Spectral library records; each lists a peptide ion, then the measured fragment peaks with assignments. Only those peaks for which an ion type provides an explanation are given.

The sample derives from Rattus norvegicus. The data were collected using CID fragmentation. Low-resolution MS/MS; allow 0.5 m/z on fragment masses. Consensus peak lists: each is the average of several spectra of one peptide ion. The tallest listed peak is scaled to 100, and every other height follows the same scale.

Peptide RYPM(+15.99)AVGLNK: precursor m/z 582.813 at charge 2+
147.1	9 [y1]
244.2	20 [y2-NH3]
261.2	34 [y2]
292.2	8 [a2]
320.2	10 [b2]
374.3	7 [y3]
396.3	11 [b7(2+)]
431.3	32 [y4]
530.4	8 [y5]
564.3	18 [b4]
601.4	7 [y6]
607.4	8 [a5]
635.3	28 [b5]
706.5	18 [a6]
734.4	51 [b6]
791.5	61 [b7]
845.6	11 [y8]
876.6	40 [a8]
904.5	100 [b8]
1018.7	56 [b9]
P(correct): 99%

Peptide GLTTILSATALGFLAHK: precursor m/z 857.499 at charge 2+
266.1	5 [y2-H2O]
272.1	5 [b3]
284.2	8 [y2]
337.2	10 [y3-H2O]
355.2	31 [y3]
373.2	10 [b4]
450.3	14 [y4-H2O]
458.3	8 [a5]
468.2	36 [y4]
486.3	17 [b5]
581.3	14 [b6-H2O]
599.3	8 [b6]
615.3	8 [y5]
672.3	30 [y6]
739.5	6 [b8-H2O]
785.4	25 [y7]
957.5	35 [y9]
1010.5	3 [y10-H2O]
1028.5	37 [y10]
1097.5	19 [y11-H2O]
1115.5	84 [y11]
1210.6	9 [y12-H2O]
1228.6	100 [y12]
1341.7	20 [y13]
1442.8	6 [y14]
P(correct): 99%